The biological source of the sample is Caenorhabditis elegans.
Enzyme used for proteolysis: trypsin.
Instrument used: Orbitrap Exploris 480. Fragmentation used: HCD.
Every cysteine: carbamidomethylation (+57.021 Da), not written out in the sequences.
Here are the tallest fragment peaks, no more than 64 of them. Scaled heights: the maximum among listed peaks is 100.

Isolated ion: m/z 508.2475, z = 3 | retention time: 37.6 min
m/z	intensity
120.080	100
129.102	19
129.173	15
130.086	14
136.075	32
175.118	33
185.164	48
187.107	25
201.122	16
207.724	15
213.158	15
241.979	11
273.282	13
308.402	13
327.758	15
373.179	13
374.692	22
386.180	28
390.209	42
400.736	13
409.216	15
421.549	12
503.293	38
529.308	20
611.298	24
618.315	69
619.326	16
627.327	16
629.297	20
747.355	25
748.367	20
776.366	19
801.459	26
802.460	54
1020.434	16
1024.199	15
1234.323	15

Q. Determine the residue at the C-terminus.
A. Arginine [R].

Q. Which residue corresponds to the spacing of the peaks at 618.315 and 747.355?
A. Between the peaks lies a gap of 129.040, matching glutamate (E), for which the residue mass is 129.043.

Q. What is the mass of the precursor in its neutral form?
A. (m/z − 1.00728) × 3 = 1521.721 Da.

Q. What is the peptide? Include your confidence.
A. TFHVSGFEDLNTR [near certain, 99%]

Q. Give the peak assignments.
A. 120.08 (imm(F)), 175.12 (y1), 187.11 (internal-VS), 373.18 (y3-NH3), 386.18 (b3), 390.21 (y3), 503.29 (y4), 611.30 (b6-H2O), 618.32 (y5), 629.30 (b6), 747.36 (y6), 748.37 (a7), 776.37 (b7), 1020.43 (b9)

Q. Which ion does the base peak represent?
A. The ion imm(F) accounts for m/z 120.080: the immonium ion of phenylalanine.

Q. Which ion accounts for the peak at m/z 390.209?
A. At m/z 390.209: y3, corresponding to the last 3 residues (NTR), charge 1+.

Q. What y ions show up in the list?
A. y1, y3, y4, y5 and y6.

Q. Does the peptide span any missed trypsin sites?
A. Missed cleavages: none.